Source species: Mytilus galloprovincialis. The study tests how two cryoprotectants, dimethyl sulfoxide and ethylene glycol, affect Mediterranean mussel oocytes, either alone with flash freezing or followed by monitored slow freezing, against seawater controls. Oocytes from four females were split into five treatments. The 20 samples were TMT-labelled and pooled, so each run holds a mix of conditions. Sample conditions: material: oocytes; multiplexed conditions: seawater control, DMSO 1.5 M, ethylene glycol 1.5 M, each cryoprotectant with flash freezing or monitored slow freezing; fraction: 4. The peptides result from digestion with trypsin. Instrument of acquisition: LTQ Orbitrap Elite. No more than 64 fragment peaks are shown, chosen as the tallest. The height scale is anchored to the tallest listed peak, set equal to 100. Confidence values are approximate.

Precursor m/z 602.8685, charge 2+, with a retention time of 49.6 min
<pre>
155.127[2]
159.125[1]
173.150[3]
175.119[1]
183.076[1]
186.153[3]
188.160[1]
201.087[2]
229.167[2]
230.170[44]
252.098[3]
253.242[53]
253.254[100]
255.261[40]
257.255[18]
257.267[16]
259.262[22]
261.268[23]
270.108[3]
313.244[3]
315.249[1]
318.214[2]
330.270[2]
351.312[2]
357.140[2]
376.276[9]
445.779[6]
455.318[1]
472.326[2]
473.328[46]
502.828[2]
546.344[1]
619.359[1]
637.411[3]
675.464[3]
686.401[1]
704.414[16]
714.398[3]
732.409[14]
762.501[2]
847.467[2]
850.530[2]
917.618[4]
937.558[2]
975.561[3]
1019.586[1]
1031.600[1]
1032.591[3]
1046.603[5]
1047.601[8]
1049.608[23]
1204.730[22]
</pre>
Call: (ac)-ASSSK(tmt)PK(tmt) (prob. 99%)
Mods: acetylation on the N-terminus, a TMT 6/10/11-plex tag on K5 and a TMT 6/10/11-plex tag on K7
Calculated monoisotopic mass: 1203.7229 Da
Matched intensity: 32%
Cleavages seen: 5 of 6
Stretches of unproven order: S4-K5
Interpreted peaks: 376.28 [y1] | 473.33 [y2] | 917.62 [y4] | 502.83 [y5²⁺] | 546.34 [y6²⁺] | 201.09 [b2] | 732.41 [b5] | 455.32 [y2-H2O] | 183.08 [b2-H2O] | 270.11 [b3-H2O] | 357.14 [b4-H2O] | 714.40 [b5-H2O] | 704.41 [a5] | 1204.73 [parent] | 230.17 [whole tag]